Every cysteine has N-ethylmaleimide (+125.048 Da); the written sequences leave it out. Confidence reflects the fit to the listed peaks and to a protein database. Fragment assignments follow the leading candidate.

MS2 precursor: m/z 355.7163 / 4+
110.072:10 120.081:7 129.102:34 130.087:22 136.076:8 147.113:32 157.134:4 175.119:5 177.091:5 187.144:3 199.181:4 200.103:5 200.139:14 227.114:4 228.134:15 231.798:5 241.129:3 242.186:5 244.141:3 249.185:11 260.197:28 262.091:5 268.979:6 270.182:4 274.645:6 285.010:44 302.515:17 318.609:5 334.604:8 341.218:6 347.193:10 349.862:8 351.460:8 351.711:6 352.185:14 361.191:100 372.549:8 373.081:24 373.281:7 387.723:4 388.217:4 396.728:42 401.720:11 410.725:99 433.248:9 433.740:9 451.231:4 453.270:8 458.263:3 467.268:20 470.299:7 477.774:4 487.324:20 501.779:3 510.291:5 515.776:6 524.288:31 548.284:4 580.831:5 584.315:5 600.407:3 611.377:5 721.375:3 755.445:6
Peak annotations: 147.11 [y(1)], 260.20 [y(2)], 373.28 [y(3)], 187.14 [y(3)^2+], 487.32 [y(4)], 600.41 [y(5)], 244.14 [b(2)], 584.32 [b(5)], 721.38 [b(6)], 361.19 [b(6)^2+], 241.13 [b(6)^3+], 410.73 [b(7)^2+], 467.27 [b(8)^2+], 524.29 [b(9)^2+], 349.86 [b(9)^3+], 580.83 [b(10)^2+], 129.10 [y(1)-H2O], 130.09 [y(1)-NH3], 242.19 [y(2)-H2O], 470.30 [y(4)-NH3], 227.11 [b(2)-NH3], 352.19 [b(6)-H2O^2+], 401.72 [b(7)-H2O^2+], 458.26 [b(8)-H2O^2+], 515.78 [b(9)-NH3^2+], 351.46 [parent-NH3^4+], 200.14 [internal LN-CO], 228.13 [internal LN], 341.22 [internal LNI], 110.07 [imm. H], 351.71 [parent-NH3^4+ iso1]
Interpretation: SRKPDHVLNIIK
Assignment confidence: near certain, 99%
Mods: none; Elemental formula: C63H110N20O17; Monoisotopic mass: 1418.8358 Da; Mass error: +0.2 ppm; From protein: Nuclear pore complex protein Nup205 (Nup205, Q8IQV9); Location: 891-902; Protein's organism: Drosophila melanogaster; Observed mass: 1418.836 Da; Order not shown by the fragments: S1-R2, K3-D5

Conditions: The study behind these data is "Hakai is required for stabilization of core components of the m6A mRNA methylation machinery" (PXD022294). Material from Drosophila melanogaster was analysed. Sample details: strain: S2R+; material: cells; genotype: control knockdown (lacZ dsRNA). The protein sample was treated with trypsin for digestion. The mass spectrometer used was Q Exactive Plus, with HCD as the fragmentation method.